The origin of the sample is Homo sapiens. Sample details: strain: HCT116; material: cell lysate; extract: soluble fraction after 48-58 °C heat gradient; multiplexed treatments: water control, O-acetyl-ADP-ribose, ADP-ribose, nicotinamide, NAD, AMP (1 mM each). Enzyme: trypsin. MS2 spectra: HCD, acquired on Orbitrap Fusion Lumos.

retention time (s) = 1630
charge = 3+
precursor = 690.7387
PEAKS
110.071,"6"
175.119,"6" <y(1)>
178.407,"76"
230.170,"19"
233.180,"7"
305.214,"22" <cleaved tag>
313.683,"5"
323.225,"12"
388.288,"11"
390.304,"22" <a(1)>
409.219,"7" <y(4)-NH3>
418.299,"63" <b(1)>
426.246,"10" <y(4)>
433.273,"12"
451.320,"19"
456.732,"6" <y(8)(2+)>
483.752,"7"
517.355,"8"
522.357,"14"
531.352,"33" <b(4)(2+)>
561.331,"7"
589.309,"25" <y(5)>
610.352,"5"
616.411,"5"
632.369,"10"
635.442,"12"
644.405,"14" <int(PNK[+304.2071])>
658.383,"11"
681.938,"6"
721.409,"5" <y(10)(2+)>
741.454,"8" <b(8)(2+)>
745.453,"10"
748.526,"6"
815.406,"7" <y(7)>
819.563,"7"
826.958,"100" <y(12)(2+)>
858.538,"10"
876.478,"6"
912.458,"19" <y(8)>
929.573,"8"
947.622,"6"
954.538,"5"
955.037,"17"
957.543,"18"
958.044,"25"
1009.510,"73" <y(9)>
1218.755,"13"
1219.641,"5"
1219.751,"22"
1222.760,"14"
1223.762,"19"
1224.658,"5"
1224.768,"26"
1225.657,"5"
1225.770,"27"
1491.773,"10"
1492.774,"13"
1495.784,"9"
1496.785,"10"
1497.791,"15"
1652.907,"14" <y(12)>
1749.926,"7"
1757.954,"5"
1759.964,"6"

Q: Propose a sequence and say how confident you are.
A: [+304.2071]-IPNK[+304.2071]PPPEYPGPR, near certain, 99%